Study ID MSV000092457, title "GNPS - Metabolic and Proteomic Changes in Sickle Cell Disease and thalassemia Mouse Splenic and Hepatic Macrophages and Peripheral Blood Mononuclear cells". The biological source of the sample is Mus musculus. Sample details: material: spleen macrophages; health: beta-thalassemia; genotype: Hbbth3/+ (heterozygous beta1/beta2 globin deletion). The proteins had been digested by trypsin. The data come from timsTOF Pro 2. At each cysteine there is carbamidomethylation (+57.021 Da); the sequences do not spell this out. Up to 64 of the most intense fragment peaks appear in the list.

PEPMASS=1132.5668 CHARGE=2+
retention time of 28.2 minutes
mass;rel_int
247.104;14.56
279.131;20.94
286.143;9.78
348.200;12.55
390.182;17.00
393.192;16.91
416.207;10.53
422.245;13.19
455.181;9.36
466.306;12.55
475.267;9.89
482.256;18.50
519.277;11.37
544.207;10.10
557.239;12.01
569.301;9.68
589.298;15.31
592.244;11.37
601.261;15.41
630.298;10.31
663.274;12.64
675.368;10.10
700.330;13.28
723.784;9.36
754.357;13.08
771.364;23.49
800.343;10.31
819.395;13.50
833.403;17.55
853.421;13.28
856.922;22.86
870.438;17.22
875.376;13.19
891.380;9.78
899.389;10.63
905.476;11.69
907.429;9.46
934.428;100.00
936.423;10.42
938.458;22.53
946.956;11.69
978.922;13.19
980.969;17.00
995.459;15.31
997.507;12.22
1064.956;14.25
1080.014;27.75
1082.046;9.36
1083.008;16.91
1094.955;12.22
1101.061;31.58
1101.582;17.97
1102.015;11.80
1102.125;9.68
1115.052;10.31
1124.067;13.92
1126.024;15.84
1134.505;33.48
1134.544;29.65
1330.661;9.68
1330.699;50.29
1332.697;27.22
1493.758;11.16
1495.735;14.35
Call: VPDGIM[+15.9949]AAYPVTTLQSSASPSR
Match probability: 60%
Peak assignments:
- 482.26: b5
- 601.26: int(PDGIM[+15.9949]A)
- 700.33: b7
- 771.36: b8
- 819.40: y8
- 934.43: b9
- 1124.07: p-NH3 2+
- 1330.70: y13
- 1493.76: y14